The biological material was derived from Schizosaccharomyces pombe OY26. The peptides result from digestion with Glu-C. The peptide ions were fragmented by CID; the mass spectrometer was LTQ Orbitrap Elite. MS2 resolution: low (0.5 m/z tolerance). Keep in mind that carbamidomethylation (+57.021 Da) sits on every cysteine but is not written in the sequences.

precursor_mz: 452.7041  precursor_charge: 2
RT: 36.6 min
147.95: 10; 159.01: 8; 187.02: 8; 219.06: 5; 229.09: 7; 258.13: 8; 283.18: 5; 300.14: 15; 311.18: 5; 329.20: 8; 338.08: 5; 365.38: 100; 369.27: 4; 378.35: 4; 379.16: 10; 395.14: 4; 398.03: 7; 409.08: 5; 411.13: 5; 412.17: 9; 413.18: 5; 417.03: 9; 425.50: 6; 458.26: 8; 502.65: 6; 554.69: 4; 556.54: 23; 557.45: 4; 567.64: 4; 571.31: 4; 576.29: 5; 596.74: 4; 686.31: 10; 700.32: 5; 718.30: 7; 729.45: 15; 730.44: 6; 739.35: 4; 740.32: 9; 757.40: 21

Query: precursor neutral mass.
M = (m/z − 1.00728) × 2 = 903.394 Da.

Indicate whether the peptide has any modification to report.
Modifications to report: none.

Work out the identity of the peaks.
y1 147.95, a2 159.01, b2 187.02, y2 219.06, b3 258.13, b4-18 311.18, b4 329.20, b5 458.26, y5 576.29, b7 686.31, y7-18 700.32, y7 718.30, b8-18 739.35, b8-17 740.32, b8 757.40

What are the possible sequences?
  SVAAENNAE (0.99)